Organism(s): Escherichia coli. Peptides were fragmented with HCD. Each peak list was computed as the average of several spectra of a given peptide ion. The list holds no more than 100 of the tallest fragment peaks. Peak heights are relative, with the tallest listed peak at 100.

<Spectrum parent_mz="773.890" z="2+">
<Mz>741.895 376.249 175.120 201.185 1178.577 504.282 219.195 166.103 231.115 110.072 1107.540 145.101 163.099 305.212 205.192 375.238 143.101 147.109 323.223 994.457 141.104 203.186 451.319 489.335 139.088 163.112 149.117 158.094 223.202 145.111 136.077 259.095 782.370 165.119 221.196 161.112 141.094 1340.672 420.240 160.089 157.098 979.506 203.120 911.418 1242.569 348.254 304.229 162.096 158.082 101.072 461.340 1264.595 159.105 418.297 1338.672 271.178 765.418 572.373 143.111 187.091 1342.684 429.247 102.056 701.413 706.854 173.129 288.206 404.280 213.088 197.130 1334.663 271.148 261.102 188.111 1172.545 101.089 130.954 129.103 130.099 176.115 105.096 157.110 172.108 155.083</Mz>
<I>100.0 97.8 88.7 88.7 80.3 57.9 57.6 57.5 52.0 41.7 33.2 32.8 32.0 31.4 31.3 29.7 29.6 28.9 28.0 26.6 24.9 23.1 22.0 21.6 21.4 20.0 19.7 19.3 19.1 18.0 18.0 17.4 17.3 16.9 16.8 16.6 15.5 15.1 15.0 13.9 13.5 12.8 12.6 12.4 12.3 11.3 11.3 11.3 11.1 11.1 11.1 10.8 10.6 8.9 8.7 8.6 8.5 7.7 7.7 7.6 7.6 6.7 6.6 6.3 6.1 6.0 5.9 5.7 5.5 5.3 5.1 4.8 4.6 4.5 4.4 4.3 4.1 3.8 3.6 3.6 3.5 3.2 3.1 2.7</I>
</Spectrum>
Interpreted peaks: 175.120 -> y1 +R | 288.206 -> y2 +L | 375.238 -> y3 +S | 504.282 -> y4 +E | 782.370 -> y6 +YD | 911.418 -> y7 +E | 376.249 -> b1 +[iTRAQ8plex]-A | 489.335 -> b2 +L | 765.418 -> b4 +M[Oxidation]E | 1172.545 -> b7 +YDE | 157.110 -> y1-H2O | 158.094 -> y1-NH3 | 271.178 -> y2-NH3 | 994.457 -> y8-CH4SO | 1107.540 -> y9-CH4SO | 572.373 -> b3-CH4SO | 701.413 -> b4-CH4SO | 979.506 -> b6-CH4SO | 348.254 -> a1 | 461.340 -> a2 | 741.895 -> prec-CH4SO(2+) | 102.056 -> Imm-E | 136.077 -> Imm-Y | 305.212 -> cleaved tag
Candidates, best first: {"[iTRAQ8plex]-ALM[Oxidation]EYDESLR": "very high, 99%"}
Explained intensity: 37%
Bonds covered: 8 of 9
Protein: Small ribosomal subunit protein uS9 (rpsI, P0A7X3)
Location: 86-95
Organism: Escherichia coli